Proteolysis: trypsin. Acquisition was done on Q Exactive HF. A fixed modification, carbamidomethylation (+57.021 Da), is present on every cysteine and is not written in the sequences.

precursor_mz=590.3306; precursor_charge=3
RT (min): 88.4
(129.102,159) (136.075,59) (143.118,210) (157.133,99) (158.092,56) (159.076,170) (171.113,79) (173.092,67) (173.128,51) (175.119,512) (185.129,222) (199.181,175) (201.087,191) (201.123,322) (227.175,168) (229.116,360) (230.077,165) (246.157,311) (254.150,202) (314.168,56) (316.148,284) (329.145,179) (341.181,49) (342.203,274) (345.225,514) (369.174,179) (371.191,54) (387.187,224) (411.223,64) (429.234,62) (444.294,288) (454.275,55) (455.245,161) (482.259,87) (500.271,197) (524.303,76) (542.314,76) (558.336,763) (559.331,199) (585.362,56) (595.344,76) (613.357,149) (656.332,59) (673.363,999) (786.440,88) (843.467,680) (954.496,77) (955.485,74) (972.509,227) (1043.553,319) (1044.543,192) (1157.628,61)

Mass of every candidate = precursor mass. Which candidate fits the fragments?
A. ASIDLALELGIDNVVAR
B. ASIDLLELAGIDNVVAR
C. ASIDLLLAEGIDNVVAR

Answer: C

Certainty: very high, 99%
Explained peaks:
143.118,int GI-CO
157.133,int LA-CO
158.092,y1-NH3
159.076,b2
171.113,int GI
173.092,int AE-CO
173.128,int SI-CO
175.119,y1
185.129,int LA
199.181,int LL-CO
201.087,int AE
201.123,int SI
227.175,int LL
229.116,int ID
230.077,int DN
246.157,y2
254.150,b3-H2O
316.148,int SID
329.145,int DNV
342.203,int IDL
345.225,y3
369.174,b4-H2O
371.191,int LAEG
387.187,b4
429.234,int SIDL
444.294,y4
482.259,b5-H2O
500.271,b5
558.336,y5
585.362,a6
595.344,b6-H2O
613.357,b6
656.332,y6-NH3
673.363,y6
786.440,y7
843.467,y8
954.496,y9-H2O
955.485,y9-NH3
972.509,y9
1043.553,y10